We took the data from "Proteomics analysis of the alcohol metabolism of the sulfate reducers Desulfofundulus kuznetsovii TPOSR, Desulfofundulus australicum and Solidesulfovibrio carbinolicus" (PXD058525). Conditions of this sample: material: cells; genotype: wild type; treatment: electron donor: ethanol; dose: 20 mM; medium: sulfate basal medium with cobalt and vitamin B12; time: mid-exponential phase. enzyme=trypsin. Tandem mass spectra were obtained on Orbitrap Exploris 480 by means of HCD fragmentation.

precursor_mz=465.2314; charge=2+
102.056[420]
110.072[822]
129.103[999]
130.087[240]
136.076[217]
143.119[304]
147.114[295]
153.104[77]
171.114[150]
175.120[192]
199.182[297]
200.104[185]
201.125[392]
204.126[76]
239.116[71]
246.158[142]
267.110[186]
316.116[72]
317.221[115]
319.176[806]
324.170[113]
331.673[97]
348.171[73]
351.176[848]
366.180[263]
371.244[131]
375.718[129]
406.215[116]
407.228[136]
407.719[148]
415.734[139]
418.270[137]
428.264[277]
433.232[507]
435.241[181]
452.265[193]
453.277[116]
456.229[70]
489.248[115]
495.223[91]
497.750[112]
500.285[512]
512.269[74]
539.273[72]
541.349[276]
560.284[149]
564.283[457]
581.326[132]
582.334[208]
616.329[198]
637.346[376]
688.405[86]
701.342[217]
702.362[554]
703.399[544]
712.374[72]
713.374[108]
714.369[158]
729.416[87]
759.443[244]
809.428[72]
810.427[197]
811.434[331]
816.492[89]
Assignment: DLHELM(ox)R
Conf.: 98%
Other candidates: none close
Molecular formula: C38H64N12O13S; Monoisotopic mass: 928.4437 Da; Error: +4.9 ppm; Explained intensity: 43%; Bond coverage: 5 of 6; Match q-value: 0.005; From protein: Adenylyl-sulfate reductase subunit alpha (aprA, A0A4P6HRV0); Location: 587-593; Order not shown by the fragments: L5-M6
Fragment assignments:
351.176	y5^2
110.072	imm. H
319.176	y5-CH4SO^2
500.285	y4-CH4SO
433.232	parent-CH4SO^2
564.283	y4
102.056	imm. E
201.125	a2
637.346	y5-CH4SO
366.180	b3
701.342	y5
175.120	y1
435.241	y3
407.719	y6^2
371.244	y3-CH4SO
375.718	y6-CH4SO^2
495.223	b4
348.171	b3-H2O
456.229	parent-H2O^2
Apparently also in the isolation window: KSVHEPMYTGLK (3+, m/z 463.91): y1 147.114, y3 317.221, y4 418.270, b4 452.265, y6 712.374, y7 809.428